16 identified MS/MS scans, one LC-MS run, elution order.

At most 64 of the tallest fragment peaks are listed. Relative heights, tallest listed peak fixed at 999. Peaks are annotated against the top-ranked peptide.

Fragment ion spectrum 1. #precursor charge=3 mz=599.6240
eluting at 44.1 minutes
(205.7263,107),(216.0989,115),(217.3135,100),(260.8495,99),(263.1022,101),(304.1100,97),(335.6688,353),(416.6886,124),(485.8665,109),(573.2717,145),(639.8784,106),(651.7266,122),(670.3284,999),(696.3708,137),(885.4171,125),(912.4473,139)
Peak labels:
y6+	670.3284
y6++	335.6688
y5+	573.2717
b9+	912.4473
b7+	696.3708
y8+	885.4171
internal-SQ	216.0989
Call: KPQAEAASESQPSSHSR [fairly high, 90%]
Modified residues: none
Formula: C72H117N25O29
Matched intensity: 68%
Protein: TEX13 family member D (Tex13d, A0A0G2JGA3)

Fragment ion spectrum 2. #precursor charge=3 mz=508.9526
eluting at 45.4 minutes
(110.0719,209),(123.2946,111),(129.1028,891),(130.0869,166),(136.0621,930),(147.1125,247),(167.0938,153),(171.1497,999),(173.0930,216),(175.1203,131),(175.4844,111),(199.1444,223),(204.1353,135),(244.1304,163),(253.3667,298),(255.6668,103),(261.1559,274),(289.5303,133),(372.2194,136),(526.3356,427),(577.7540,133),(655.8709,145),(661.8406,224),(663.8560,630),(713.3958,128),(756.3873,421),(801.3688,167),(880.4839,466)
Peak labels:
a2+	171.1497
y1-H2O+	129.1028
y13++	663.8560
y8+	880.4839
y5+	526.3356
y1+	147.1125
b2+	199.1444
y1-NH3+	130.0869
internal-VGS	244.1304
y2+	204.1353
y14++	713.3958
Call: VVGSSSKPQEPPKGK [fairly high, 90%]
Modified residues: none
Formula: C66H113N19O22
Matched intensity: 53%
Protein: DNA repair protein XRCC1 (Xrcc1, Q60596)

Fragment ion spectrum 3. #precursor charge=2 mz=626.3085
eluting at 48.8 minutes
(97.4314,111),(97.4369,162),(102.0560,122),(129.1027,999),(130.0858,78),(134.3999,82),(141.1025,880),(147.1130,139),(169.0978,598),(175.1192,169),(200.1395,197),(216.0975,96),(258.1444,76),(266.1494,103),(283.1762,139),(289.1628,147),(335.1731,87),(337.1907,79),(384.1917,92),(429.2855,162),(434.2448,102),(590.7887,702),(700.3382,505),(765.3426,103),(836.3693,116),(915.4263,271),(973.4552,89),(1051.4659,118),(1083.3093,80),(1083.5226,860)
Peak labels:
a2+	141.1025
y11+	1083.5226
y12++	590.7887
b2+	169.0978
y7+	700.3382
y9+	915.4263
y1+	175.1192
y3+	289.1628
b3+	266.1494
internal-SQ	216.0975
b4+	337.1907
Call: APPASQPAQDGGR [high, 99%]
Modified residues: none
Formula: C51H82N18O19
Matched intensity: 59%
Protein: Carnosine N-methyltransferase (Carnmt1, Q80UY1)

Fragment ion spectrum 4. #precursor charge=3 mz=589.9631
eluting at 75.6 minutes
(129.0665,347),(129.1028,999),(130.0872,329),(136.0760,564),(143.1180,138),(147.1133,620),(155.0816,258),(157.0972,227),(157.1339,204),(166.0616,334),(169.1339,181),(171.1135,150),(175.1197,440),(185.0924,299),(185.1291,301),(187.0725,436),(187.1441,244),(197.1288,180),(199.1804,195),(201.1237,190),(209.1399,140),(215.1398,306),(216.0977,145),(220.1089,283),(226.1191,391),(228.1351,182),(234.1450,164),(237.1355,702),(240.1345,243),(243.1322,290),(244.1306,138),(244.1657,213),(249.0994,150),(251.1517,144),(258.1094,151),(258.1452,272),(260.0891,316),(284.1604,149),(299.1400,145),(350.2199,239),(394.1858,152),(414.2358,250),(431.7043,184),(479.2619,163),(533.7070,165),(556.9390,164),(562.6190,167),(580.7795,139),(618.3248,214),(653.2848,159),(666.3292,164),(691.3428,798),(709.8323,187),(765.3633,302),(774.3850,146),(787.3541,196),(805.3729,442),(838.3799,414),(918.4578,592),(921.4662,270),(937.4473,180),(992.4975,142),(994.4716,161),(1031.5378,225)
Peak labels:
y1-H2O+	129.1028
b2+	237.1355
y1+	147.1133
y1-NH3+	130.0872
y2-NH3+	258.1452
b3+	350.2199
y12++	709.8323
y14+++	556.9390
y11++	653.2848
a2+	209.1399
Call: VHLLFDQEHESASQK [fairly high, 90%]
Modified residues: none
Formula: C77H118N22O26
Matched intensity: 22%
Protein: Rho GTPase-activating protein 29 (Arhgap29, Q8CGF1)

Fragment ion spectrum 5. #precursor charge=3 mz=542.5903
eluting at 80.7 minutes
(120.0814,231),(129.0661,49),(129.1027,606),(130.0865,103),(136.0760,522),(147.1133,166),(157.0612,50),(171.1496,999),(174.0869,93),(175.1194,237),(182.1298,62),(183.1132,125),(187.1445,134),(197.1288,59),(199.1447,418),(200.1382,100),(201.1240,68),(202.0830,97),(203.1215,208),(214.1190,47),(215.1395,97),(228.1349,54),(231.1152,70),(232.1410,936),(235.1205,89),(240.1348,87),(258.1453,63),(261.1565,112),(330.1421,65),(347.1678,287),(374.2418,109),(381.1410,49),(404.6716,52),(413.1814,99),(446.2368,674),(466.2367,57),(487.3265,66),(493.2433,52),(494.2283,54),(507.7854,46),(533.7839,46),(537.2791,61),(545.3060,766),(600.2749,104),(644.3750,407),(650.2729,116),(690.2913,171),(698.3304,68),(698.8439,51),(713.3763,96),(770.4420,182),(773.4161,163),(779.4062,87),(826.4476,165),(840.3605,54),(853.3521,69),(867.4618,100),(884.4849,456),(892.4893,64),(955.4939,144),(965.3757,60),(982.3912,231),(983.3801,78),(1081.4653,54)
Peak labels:
y2+	232.1410
y5+	545.3060
y4+	446.2368
Y immonium	136.0760
y6+	644.3750
y3+	347.1678
y1+	175.1194
b8+	982.3912
b6+	690.2913
y7+	773.4161
b2+	202.0830
y3++	174.0869
b4++	231.1152
b7+	853.3521
y3-NH3+	330.1421
b8-NH3+	965.3757
b9+	1081.4653
Call: NSMKNDYEVVVDGR [fairly high, 90%]
Modified residues: none
Formula: C67H108N20O25S
Matched intensity: 43%
Protein: Synaptonemal complex protein 2 (Sycp2, Q9CUU3)
Probable co-eluting peptide: VVNGPEILNK (2+, m/z 541.82): y1+ 147.1133, b2+ 199.1447, y2+ 261.1565, y3+ 374.2418, y4+ 487.3265, y7+ 770.4420, y8+ 884.4849

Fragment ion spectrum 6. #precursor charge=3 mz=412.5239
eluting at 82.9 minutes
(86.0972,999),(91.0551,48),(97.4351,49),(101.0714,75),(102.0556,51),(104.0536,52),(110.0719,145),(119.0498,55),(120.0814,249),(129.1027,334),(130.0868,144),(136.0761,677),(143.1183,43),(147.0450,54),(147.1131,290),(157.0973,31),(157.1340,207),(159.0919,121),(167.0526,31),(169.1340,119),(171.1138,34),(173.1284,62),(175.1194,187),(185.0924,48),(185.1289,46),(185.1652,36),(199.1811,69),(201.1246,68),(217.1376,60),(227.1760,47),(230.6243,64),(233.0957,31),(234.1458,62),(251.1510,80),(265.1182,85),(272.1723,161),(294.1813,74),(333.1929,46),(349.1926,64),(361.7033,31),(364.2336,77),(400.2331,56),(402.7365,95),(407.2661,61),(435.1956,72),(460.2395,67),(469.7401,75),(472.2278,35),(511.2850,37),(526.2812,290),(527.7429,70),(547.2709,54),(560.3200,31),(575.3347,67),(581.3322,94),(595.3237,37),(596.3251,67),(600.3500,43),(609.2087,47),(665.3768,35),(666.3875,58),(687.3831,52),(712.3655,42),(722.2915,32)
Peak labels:
L/I immonium	86.0972
Y immonium	136.0761
y1-H2O+	129.1027
y1+	147.1131
H immonium	110.0719
y1-NH3+	130.0868
W immonium	159.0919
a2+	265.1182
y8-H2O++	527.7429
y5++	349.1926
M immonium	104.0536
E immonium	102.0556
y2+	333.1929
y7++	472.2278
y4+	560.3200
Call: YEMDHNIWK [high, 99%]
Modified residues: none
Formula: C56H78N14O16S
Matched intensity: 47%
Protein: Nuclear pore complex protein Nup107 (Nup107, Q8BH74)
Probable co-eluting peptide: IHIPGGLSPESK (3+, m/z 412.23): y2+ 234.1458, b2+ 251.1510, b3+ 364.2336, y4+ 460.2395, y5+ 547.2709, b6+ 575.3347

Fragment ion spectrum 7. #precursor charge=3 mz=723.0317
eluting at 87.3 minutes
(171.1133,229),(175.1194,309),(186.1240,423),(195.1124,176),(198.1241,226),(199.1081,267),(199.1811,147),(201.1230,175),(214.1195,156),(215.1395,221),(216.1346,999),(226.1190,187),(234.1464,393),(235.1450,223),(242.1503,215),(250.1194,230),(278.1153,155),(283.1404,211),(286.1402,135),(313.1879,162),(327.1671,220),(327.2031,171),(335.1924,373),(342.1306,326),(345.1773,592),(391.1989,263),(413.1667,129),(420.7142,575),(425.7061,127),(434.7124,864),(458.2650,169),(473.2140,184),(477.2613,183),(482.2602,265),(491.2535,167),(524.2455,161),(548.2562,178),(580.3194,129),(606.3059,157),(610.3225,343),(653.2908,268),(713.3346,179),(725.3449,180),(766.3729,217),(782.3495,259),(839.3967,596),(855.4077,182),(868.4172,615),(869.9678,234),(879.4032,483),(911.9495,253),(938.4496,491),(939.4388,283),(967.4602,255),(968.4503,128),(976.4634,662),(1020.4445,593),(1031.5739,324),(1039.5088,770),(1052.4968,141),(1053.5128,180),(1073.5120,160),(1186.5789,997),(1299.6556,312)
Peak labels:
b2+	216.1346
y10+	1186.5789
b8++	434.7124
y9+	1039.5088
y17++	976.4634
b8+	868.4172
y7+	839.3967
b3+	345.1773
y8+	938.4496
internal-VN-CO	186.1240
y2+	234.1464
y3+	335.1924
y5+	610.3225
y11+	1299.6556
b2-NH3+	199.1081
y4+	482.2602
b17++	967.4602
y16++	911.9495
b2-H2O+	198.1241
b3-H2O+	327.1671
y15++	855.4077
y6+	725.3449
b7-H2O+	713.3346
internal-TV	201.1230
b4+	458.2650
b9++	491.2535
b11-H2O++	606.3059
internal-VN	214.1195
b8-H2O++	425.7061
Call: SKEIESGHIFTVNDQFTSK [high, 99%]
Modified residues: none
Formula: C95H147N25O33
Matched intensity: 58%

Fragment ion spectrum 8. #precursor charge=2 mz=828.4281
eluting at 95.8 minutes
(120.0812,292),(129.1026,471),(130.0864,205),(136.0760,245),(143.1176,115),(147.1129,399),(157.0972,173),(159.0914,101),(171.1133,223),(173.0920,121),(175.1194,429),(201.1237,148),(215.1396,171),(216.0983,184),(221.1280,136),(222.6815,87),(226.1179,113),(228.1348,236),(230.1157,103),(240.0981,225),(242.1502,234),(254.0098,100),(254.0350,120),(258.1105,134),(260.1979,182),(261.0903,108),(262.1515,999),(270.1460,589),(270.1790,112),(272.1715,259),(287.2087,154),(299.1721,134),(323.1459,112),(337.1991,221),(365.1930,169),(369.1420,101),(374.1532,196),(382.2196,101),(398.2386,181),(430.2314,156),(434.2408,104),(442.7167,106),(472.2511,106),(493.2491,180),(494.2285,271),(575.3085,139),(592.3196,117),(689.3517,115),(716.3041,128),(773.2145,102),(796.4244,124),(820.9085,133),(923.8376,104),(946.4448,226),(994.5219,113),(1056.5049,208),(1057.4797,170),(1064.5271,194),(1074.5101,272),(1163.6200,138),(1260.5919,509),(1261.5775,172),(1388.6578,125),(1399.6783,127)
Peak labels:
y1-H2O+	129.1026
y1+	147.1129
y4+	494.2285
b3+	228.1348
b2+	171.1133
a4+	337.1991
y1-NH3+	130.0864
y10+	1064.5271
b5+	493.2491
b4+	365.1930
y4-CH4SO+	430.2314
precursor-CH4SO++	796.4244
b6+	592.3196
y6-NH3+	689.3517
a2+	143.1176
Call: GLGHQVATDALVAM[Oxidation]EK [fairly high, 90%]
Modified residues: oxidation on M14
Formula: C70H118N20O24S
Matched intensity: 26%
Protein: RNA-splicing ligase RtcB homolog (Rtcb, Q99LF4)

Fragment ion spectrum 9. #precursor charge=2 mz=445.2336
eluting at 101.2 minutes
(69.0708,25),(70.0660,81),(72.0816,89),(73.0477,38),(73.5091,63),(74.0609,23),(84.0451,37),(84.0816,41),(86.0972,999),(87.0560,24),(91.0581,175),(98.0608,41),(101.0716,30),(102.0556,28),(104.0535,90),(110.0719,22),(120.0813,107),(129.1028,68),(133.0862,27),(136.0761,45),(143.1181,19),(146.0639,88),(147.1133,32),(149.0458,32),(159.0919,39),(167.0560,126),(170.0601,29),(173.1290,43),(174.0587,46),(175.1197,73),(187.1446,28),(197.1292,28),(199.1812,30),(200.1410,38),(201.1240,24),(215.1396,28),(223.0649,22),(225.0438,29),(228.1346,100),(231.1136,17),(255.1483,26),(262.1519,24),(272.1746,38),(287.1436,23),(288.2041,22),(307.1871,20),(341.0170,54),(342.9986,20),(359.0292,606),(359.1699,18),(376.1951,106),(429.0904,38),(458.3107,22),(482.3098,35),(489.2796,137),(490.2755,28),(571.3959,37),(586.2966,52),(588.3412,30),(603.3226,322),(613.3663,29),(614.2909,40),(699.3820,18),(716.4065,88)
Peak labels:
y5+	489.2796
M immonium	104.0535
V immonium	72.0816
y8+	716.4065
a1+	146.0639
y1+	175.1197
b1+	174.0587
y2+	262.1519
y8-NH3+	699.3820
Call: [Acetyl]-MAGVGAVSR [fairly high, 90%]
Modified residues: acetylation on the N-terminus
Formula: C36H64N12O12S
Matched intensity: 14%
Protein: Succinate dehydrogenase [ubiquinone] flavoprotein subunit, mitochondrial (Sdha, Q8K2B3)

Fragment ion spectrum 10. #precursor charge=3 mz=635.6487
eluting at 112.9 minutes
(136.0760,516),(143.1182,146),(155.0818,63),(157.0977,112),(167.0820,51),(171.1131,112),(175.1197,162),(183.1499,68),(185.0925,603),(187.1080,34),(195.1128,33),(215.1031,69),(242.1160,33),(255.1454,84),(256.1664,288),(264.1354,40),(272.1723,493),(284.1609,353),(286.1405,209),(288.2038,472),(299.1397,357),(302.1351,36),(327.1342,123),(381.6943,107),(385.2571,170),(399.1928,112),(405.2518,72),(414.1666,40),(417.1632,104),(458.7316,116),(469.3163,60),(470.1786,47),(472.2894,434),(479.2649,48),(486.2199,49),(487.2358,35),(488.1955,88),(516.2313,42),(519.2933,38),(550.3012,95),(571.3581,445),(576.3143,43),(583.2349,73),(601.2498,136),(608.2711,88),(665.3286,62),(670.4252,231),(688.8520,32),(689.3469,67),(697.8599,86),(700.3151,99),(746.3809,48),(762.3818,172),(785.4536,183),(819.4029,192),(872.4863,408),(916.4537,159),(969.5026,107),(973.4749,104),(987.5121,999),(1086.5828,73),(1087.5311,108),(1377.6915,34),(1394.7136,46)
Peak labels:
Y immonium	136.0760
y2+	288.2038
a2+	299.1397
y7+	819.4029
y6+	762.3818
y1+	175.1197
y8+	916.4537
b2+	327.1342
y8++	458.7316
y10+	1087.5311
y6++	381.6943
y9+	973.4749
y4+	550.3012
b5+	608.2711
y13++	697.8599
internal-PPPI	405.2518
y13-NH3++	689.3469
y5+	665.3286
y14++	746.3809
internal-PPING	479.2649
y13+	1394.7136
internal-PPPING	576.3143
b3+	414.1666
internal-PPPIN	519.2933
y13-NH3+	1377.6915
y13-H2O++	688.8520
Call: YYSPPPINGPGPDFDLR [high, 99%]
Modified residues: none
Formula: C89H125N21O26
Matched intensity: 34%
Protein: Decapping and exoribonuclease protein (Dxo, O70348)

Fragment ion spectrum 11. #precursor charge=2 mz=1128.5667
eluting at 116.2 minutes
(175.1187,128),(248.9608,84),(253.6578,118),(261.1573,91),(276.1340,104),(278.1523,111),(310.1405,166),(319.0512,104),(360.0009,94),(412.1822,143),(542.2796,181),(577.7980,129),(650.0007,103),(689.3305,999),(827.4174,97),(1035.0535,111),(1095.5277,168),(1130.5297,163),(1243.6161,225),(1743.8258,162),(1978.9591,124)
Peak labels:
y6+	689.3305
y11+	1243.6161
y10+	1130.5297
internal-PQAD	412.1822
y2+	278.1523
b8+	827.4174
Call: DLPTETGLSVINNNVPQADMK [fairly high, 90%]
Modified residues: none
Formula: C95H158N26O35S
Matched intensity: 48%
Protein: A-kinase anchor protein 13 (Akap13, E9Q394)

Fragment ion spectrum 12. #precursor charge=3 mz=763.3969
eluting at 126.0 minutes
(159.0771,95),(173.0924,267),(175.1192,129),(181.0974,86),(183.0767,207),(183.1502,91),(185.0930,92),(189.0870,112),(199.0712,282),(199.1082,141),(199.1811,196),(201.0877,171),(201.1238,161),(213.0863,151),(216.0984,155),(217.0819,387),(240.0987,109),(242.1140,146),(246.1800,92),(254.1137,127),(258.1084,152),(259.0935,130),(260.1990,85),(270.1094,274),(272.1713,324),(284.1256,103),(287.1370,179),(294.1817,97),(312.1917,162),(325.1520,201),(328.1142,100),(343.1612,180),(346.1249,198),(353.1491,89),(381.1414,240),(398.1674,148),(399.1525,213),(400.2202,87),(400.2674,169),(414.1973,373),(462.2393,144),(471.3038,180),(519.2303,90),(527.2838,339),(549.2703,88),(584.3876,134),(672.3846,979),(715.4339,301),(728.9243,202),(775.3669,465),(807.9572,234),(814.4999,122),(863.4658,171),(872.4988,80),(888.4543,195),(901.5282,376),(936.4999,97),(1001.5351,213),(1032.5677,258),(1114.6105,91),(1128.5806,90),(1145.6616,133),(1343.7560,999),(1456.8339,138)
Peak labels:
y12+	1343.7560
y12++	672.3846
internal-SE	217.0819
y8+	901.5282
y2+	272.1713
y6+	715.4339
internal-SE-H2O	199.0712
b3-H2O+	270.1094
a2+	173.0924
y9+	1032.5677
y15++	807.9572
b4-H2O+	399.1525
b2-H2O+	183.0767
y13++	728.9243
internal-SEE	346.1249
y4+	471.3038
internal-QSA	287.1370
y16-NH3++	863.4658
b2+	201.0877
y3+	400.2674
internal-LPT	312.1917
internal-QS	216.0984
internal-EQ	258.1084
internal-PT	199.1082
y13+	1456.8339
y5+	584.3876
y10+	1145.6616
internal-EE	259.0935
y1+	175.1192
y7+	814.4999
internal-SE-CO	189.0870
internal-EQ-H2O	240.0987
internal-SEE-H2O	328.1142
internal-LPT-H2O	294.1817
y17++	936.4999
internal-AS	159.0771
internal-QSAL	400.2202
internal-PT-H2O	181.0974
Call: EASEEQSALPTLMSVMLAKPR [high, 99%]
Modified residues: none
Formula: C97H166N26O33S2
Matched intensity: 67%
Protein: Serine/threonine-protein kinase tousled-like 2 (Tlk2, O55047)

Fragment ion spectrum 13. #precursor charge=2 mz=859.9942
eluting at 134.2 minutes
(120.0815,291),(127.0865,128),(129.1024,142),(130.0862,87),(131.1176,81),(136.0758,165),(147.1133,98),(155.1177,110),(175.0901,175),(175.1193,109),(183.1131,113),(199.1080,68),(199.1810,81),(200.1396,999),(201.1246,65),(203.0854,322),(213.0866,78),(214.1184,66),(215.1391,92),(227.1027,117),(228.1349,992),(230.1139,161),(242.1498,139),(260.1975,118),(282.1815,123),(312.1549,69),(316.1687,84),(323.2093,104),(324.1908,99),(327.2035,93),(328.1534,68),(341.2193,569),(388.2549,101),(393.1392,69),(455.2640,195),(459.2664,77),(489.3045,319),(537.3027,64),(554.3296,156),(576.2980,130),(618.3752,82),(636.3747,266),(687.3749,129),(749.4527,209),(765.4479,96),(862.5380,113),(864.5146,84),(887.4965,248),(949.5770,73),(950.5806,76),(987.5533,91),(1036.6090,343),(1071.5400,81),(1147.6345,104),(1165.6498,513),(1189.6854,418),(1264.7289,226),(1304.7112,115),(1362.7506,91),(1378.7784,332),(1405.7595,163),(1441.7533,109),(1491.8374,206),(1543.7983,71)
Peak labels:
a2+	200.1396
b2+	228.1349
b3+	341.2193
y10+	1165.6498
y9+	1036.6090
y12+	1378.7784
y4+	489.3045
F immonium	120.0815
y5+	636.3747
y11+	1264.7289
y6+	749.4527
y13+	1491.8374
b4+	455.2640
internal-TQ	230.1139
b5+	554.3296
y1-H2O+	129.1024
internal-QI	242.1498
y2+	260.1975
internal-SL-H2O	183.1131
y7+	862.5380
b13-H2O+	1441.7533
y10-H2O+	1147.6345
b3-H2O+	323.2093
y3+	388.2549
b3-NH3+	324.1908
y1+	147.1133
internal-LNV	327.2035
y1-NH3+	130.0862
y8+ isotope	950.5806
y8+	949.5770
internal-NV	214.1184
internal-SL	201.1246
b5-NH3+	537.3027
Call: NLLNVESSLLFTQIK [high, 99%]
Modified residues: none
Formula: C78H131N19O24
Matched intensity: 66%
Protein: Centromere protein C (Cenpc, P49452)

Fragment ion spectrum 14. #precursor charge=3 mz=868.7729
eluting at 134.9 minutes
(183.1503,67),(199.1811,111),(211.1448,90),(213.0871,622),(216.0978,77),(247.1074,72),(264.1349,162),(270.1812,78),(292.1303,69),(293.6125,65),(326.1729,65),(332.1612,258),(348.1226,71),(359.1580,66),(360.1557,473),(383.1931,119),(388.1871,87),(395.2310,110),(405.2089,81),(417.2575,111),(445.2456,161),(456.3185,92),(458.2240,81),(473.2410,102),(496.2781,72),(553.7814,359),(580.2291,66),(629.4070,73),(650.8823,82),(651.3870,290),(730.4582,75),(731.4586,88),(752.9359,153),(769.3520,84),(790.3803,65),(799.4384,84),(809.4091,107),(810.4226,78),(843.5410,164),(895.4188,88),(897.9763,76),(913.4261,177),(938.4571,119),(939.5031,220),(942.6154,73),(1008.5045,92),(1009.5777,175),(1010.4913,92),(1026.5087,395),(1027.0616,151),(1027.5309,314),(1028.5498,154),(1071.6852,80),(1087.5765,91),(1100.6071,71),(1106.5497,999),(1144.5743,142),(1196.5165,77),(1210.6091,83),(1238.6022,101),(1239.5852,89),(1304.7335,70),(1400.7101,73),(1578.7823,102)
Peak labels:
y11+	1106.5497
internal-PDF	360.1557
b11+	1026.5087
y11++	553.7814
b10+	913.4261
y9+	938.4571
y8+	809.4091
y15+	1578.7823
internal-LPDF	473.2410
b13+	1238.6022
b11-H2O+	1008.5045
b10-H2O+	895.4188
y24++	1210.6091
y8++	405.2089
internal-LPD	326.1729
Call: SPASESGSPLLPDFLPAENGGFLSSK [fairly high, 90%]
Modified residues: none
Formula: C116H178N28O40
Matched intensity: 36%
Protein: Bridge-like lipid transfer protein family member 3B (Bltp3b, A2RSJ4)

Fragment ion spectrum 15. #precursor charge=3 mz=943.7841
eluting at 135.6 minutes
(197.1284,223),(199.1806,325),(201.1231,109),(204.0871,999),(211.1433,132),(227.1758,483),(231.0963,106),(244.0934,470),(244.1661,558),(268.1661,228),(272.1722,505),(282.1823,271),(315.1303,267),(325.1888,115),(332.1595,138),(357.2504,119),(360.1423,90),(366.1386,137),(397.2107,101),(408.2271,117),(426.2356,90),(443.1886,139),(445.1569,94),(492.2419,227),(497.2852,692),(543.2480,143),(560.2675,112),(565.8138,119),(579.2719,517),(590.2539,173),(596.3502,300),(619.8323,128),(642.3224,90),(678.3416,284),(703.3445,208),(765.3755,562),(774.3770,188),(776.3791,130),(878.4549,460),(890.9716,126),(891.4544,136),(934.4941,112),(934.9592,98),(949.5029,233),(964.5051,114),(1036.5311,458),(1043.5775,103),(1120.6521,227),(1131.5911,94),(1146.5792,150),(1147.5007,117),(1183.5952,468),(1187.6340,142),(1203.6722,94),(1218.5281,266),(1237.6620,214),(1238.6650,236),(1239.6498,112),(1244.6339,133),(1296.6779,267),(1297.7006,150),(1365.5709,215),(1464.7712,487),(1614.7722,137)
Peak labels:
y7+	765.3755
y5+	579.2719
y14+	1464.7712
b2+	244.0934
y11+	1183.5952
y8+	878.4549
y10+	1036.5311
y6+	678.3416
internal-PAL	282.1823
y12+	1296.6779
b3+	315.1303
b11+	1218.5281
y9+	949.5029
y4+	492.2419
b12+	1365.5709
b6+	703.3445
b7+	774.3770
b5+	590.2539
b4+	443.1886
b10+	1147.5007
internal-ADEE	445.1569
Call: DQAQFLADEEAM[Oxidation]PALFSALSVSSTER [high, 99%]
Modified residues: oxidation on M12
Formula: C121H189N31O45S
Matched intensity: 42%
Protein: Scm polycomb group protein like 2 (Scml2, B1AVB3)

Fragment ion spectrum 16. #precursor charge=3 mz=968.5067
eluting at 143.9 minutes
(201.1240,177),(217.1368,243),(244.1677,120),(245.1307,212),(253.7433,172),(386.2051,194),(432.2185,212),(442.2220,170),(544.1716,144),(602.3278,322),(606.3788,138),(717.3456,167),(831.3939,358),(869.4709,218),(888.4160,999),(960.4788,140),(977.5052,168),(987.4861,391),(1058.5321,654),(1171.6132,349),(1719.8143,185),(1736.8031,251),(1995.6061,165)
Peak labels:
y8+	888.4160
y10+	1058.5321
y9+	987.4861
y7+	831.3939
y11+	1171.6132
y5+	602.3278
a2+	217.1368
y3+	432.2185
b2+	245.1307
internal-TVNA	386.2051
internal-TV	201.1240
b9+	977.5052
y6+	717.3456
b9-NH3+	960.4788
Call: MITVNASLFPSSVANSLIAVGNDGLQER [fairly high, 90%]
Modified residues: none
Formula: C125H207N35O42S
Matched intensity: 75%
Protein: Rapamycin-insensitive companion of mTOR (Rictor, Q6QI06)

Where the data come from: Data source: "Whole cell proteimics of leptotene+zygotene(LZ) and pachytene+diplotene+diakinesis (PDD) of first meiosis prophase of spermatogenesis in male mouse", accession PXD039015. The biological material was derived from Mus musculus. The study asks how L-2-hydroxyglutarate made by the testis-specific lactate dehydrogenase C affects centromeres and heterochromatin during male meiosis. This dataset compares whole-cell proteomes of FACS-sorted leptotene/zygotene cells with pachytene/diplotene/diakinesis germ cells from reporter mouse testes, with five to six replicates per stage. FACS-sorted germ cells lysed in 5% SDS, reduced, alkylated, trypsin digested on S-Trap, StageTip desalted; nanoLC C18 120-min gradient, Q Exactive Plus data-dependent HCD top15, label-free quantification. Proteolysis was carried out with trypsin. Spectra were acquired by HCD fragmentation; the instrument was Q Exactive Plus.